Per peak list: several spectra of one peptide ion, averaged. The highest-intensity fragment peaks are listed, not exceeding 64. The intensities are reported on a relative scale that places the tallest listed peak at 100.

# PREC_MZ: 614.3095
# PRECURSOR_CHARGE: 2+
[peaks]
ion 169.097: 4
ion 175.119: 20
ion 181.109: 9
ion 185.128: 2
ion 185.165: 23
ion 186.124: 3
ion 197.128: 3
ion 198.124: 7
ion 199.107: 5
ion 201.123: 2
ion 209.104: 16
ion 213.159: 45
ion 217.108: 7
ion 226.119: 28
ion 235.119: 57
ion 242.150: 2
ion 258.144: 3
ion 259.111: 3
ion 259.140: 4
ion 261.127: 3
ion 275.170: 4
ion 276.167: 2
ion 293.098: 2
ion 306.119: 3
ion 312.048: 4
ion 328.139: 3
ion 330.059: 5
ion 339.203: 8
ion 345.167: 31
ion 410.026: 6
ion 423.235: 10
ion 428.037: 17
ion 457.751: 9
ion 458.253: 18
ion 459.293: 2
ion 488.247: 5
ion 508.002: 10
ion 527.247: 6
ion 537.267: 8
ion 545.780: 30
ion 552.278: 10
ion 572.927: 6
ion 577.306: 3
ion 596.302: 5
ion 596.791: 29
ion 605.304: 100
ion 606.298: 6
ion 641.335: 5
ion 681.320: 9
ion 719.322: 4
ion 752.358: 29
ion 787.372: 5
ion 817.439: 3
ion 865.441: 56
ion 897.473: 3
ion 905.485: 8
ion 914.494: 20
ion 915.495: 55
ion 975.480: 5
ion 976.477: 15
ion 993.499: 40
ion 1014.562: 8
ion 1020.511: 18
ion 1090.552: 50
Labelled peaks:
175.119,y1 +R
276.167,y2 +T
423.235,y3 +F
552.278,y4 +E
681.320,y5 +E
752.358,y6 +A
865.441,y7 +L
993.499,y8 +Q
1090.552,y9 +P
545.780,y9(2+)
235.119,b2 +HP
259.140,y2-17
976.477,y8-17
488.247,y8-18(2+)
537.267,y9-17(2+)
217.108,b2-18
345.167,b3-18
458.253,b4-18
787.372,b7-18
605.304,precursor-18(2+)
185.128,internal LA
198.124,internal PQ-28
226.119,internal PQ
242.150,internal QL
339.203,internal PQL
Sequence: HPQLAEEFTR 99%
Modified residues: none; Calculated monoisotopic mass: 1226.6044 Da; Explained intensity: 60%; Protein: Transketolase 2 (tktB, P33570); Protein positions: 317-326; Protein's organism: Escherichia coli

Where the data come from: This one is from Escherichia coli. The peptide ions were fragmented by HCD.